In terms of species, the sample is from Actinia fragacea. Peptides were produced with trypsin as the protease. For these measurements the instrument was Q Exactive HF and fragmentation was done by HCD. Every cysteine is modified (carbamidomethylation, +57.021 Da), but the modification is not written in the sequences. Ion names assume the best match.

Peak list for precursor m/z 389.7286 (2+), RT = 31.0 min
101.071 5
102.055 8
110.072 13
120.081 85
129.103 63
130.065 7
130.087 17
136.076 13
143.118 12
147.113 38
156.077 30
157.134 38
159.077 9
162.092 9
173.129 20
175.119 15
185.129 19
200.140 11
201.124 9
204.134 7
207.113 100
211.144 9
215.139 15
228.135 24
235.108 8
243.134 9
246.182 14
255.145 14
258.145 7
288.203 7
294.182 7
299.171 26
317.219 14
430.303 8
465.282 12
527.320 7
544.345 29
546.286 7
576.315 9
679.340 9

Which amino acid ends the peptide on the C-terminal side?
Residue: lysine (K).

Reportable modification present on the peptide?
No, none to report.

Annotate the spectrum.
y1 at 147.113, y2 at 246.182, y3 at 317.219, y4 at 430.303, y5 at 544.345, b2 at 235.108, y1-H2O at 129.103, y1-NH3 at 130.087, y5-NH3 at 527.320, a2 at 207.113, internal-LA-CO at 157.134, internal-LA at 185.129, internal-NL-CO at 200.140, internal-NL at 228.135, internal-NLA at 299.171, immonium F at 120.081

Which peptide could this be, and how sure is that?
SFNLAVK [99%]

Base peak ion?
m/z 207.113 represents a2, namely the first 2 residues (SF), charge 1+, minus CO.

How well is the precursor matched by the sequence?
The deviation from the calculated m/z of 389.7265 is +5.3 ppm.

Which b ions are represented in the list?
b2.

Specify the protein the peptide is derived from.
Stereocilin-like (LOC116288759, A0A6P8HFT7, Actinia tenebrosa), residues 982 to 988.